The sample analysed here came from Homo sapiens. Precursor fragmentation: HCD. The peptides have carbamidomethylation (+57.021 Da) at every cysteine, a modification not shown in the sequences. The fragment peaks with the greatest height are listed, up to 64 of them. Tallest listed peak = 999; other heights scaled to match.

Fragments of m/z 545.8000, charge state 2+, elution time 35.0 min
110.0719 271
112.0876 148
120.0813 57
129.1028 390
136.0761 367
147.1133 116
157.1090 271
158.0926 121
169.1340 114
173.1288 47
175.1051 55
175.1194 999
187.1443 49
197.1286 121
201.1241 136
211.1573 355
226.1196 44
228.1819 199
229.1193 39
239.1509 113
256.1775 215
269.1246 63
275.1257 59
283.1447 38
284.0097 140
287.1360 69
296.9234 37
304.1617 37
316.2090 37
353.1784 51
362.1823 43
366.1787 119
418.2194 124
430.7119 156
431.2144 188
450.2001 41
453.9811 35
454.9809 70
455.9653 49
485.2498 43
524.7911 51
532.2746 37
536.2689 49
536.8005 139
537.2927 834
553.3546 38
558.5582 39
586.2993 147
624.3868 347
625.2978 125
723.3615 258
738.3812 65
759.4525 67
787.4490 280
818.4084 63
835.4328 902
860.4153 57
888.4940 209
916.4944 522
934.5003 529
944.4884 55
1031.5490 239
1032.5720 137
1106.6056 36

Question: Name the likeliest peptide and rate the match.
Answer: RVPLSAYER
Posterior probability: 0.90
Not ruled out: none in contention

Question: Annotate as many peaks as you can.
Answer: {"imm(R-NH3)": 112.0876, "imm(Y)": 136.0761, "y1-H2O": 157.1090, "y1-NH3": 158.0926, "int(VP-CO)": 169.1340, "int(LS-CO)": 173.1288, "y1": 175.1194, "int(VP)": 197.1286, "int(LS)": 201.1241, "a2": 228.1819, "b2-NH3": 239.1509, "b2": 256.1775, "y2-NH3": 287.1360, "y2": 304.1617, "y7++": 418.2194, "y3-NH3": 450.2001, "int(PLSAY)": 532.2746, "precursor-H2O++": 536.8005, "precursor-NH3++": 537.2927, "b5": 553.3546, "b6": 624.3868, "y5": 625.2978, "y6": 738.3812, "a7": 759.4525, "b7": 787.4490, "y7-NH3": 818.4084, "y7": 835.4328, "a8": 888.4940, "b8": 916.4944, "y8": 934.5003}